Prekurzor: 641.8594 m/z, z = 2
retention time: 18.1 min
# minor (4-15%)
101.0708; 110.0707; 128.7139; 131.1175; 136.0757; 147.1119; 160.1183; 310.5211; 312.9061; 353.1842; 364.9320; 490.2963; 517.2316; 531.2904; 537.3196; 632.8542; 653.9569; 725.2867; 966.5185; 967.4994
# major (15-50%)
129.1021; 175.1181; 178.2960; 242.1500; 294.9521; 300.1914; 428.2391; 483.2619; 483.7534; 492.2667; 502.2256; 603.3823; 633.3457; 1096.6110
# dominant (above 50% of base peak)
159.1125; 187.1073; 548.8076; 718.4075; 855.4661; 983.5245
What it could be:
- SVIQHDLTTLR - almost certain
Modifications: none
Theoretical neutral mass: 1281.7041 Da
Matched intensity: 75%
Cleavages seen: 7 of 10
Neutral mass: 1281.704 Da
Order taken from the database: S1-V2, T8-L10
Fragment matches:
101.0708 → imm Q
110.0707 → imm H
159.1125 → a2
175.1181 → y1
187.1073 → b2
242.1500 → internal IQ
300.1914 → b3
428.2391 → y7²⁺
483.2619 → y8-H2O²⁺
483.7534 → y8-NH3²⁺
490.2963 → y4
492.2667 → y8²⁺
548.8076 → y9²⁺
603.3823 → y5
632.8542 → precursor-H2O²⁺
633.3457 → precursor-NH3²⁺
718.4075 → y6
855.4661 → y7
983.5245 → y8
1096.6110 → y9

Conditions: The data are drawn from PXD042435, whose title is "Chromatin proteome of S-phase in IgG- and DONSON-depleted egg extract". The origin of the sample is Xenopus laevis. Conditions of this sample: material: egg extract replicating chromatin; fraction: band 02. Enzymatic digestion was performed using trypsin. Mass spectrometer: Orbitrap Fusion Lumos.